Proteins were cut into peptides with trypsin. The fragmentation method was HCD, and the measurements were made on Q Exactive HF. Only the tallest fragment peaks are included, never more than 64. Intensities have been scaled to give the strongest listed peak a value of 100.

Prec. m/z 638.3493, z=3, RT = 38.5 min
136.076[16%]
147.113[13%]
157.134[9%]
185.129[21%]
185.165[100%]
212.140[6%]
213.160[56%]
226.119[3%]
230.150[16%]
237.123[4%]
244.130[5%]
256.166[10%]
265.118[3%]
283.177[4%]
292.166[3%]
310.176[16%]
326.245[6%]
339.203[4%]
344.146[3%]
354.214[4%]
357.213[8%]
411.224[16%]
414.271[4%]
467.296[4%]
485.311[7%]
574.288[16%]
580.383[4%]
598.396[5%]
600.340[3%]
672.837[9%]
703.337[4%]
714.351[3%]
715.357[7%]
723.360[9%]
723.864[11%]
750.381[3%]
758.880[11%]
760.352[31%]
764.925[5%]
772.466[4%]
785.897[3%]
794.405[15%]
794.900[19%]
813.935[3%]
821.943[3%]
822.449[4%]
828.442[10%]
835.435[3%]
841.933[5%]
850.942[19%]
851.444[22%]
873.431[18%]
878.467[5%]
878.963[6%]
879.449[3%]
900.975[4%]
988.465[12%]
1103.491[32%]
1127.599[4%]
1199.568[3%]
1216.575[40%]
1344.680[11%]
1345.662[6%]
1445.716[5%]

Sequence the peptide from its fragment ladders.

At charge 3+, a precursor m/z of 638.3493 gives a neutral mass of 1912.026 Da.

y ions read from the C-terminal end; the starting point is water plus a proton (19.018):
y1 147.113: +128.095 = K
y2 310.176: +163.063 = Y
y3 411.224: +101.048 = T
y4 574.288: +163.064 = Y
y5 703.337: +129.049 = E
y6 760.352: +57.015 = G
y7 873.431: +113.079 = L/I
y8 988.465: +115.034 = D
y9 1103.491: +115.026 = D
y10 1216.575: +113.084 = L/I
y11 1344.680: +128.105 = K
y12 1445.716: +101.036 = T
End of the y ladder to MH+: 467.32 = an unread stretch

From the N-terminus, the b series, with one proton (1.007) as its origin:
b2 213.160: +212.153 = a mass that would fit L/I + V
b3 326.245: +113.085 = L/I

Given the precursor mass, the b ion at 326.245 and the y ion at 1445.716 break bonds that are 142.08 apart: a gap consistent with A + A

That gives {212.153}L{142.08}TKLDDLGEYTYK; these steps do not settle the rest. L is written for L/I.

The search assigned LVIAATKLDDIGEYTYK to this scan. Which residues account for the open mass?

The gap of 212.153 is LV, calculated 212.152.
The gap of 142.08 is AA, calculated 142.074.
Total: 1912.019 Da calculated, 1912.026 Da from the precursor.

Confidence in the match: 0.99
Peaks accounted for: 136.076 [imm(Y)], 147.113 [y1], 157.134 [int. IA-CO], 185.129 [int. IA], 185.165 [a2], 212.140 [int. TK-H2O], 213.160 [b2], 226.119 [int. AAT-H2O], 230.150 [int. TK], 237.123 [int. YT-CO], 244.130 [int. AAT], 256.166 [int. IAA], 265.118 [int. YT], 292.166 [y2-H2O], 310.176 [y2], 326.245 [b3], 344.146 [int. LDD], 357.213 [int. KLD], 411.224 [y3], 414.271 [int. ATKL], 574.288 [y4], 672.837 [y11++], 703.337 [y5], 714.351 [y12-H2O++], 723.360 [y12++], 723.864 [y12++ M+1], 758.880 [y13++], 760.352 [y6], 794.405 [y14++], 794.900 [y14++ M+1], 841.933 [y15-H2O++], 850.942 [y15++], 851.444 [y15++ M+1], 873.431 [y7], 988.465 [y8], 1103.491 [y9], 1216.575 [y10], 1344.680 [y11], 1445.716 [y12]